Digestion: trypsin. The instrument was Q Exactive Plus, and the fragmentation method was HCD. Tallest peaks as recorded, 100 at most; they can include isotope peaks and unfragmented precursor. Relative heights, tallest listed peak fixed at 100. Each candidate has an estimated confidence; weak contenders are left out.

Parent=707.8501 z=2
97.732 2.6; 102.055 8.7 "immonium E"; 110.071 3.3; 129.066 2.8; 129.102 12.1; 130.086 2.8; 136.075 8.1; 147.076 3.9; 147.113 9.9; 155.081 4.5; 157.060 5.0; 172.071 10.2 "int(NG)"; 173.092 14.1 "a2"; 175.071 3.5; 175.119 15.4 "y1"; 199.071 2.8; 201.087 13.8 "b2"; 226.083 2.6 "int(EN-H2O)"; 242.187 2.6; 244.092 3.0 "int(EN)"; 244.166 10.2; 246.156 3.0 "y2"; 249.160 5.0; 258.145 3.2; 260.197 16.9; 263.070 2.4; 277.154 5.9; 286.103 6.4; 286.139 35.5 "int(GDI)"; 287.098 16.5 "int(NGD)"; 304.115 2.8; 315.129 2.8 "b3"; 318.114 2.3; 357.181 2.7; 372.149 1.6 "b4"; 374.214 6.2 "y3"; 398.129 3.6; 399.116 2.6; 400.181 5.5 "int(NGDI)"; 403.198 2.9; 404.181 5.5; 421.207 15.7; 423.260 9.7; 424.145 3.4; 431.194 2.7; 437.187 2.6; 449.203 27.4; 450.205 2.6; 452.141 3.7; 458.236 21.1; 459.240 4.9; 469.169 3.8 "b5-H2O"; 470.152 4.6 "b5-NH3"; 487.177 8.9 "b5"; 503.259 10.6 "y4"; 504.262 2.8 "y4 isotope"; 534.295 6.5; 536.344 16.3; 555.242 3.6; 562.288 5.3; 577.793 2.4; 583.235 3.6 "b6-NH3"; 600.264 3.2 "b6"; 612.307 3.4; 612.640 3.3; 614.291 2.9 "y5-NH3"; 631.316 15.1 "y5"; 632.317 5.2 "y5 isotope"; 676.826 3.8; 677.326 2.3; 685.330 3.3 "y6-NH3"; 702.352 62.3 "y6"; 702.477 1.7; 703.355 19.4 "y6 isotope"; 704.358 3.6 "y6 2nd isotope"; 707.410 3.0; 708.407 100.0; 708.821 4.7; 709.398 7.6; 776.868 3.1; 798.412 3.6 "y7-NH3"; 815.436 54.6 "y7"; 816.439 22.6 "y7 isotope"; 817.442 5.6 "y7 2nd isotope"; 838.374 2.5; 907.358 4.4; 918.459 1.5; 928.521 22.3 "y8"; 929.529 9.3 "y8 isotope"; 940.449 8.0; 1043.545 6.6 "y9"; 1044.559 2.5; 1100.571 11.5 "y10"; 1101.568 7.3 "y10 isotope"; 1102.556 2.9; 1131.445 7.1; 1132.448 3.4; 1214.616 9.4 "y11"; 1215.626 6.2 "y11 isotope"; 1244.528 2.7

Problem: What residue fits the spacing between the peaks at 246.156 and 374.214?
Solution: The residue mass of glutamine (Q) is 128.059, which matches the gap of 128.058.

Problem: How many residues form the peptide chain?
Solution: The peptide has 13 residues.

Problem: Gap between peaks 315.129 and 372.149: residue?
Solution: Taking the difference yields 57.020, in agreement with glycine (G), residue mass 57.021.

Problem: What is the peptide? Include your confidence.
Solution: AENGDIIAQEQAR (99%)

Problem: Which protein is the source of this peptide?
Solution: Dihydropyrimidinase-related protein 3 (Dpysl3, Q62188), residues 199 to 211.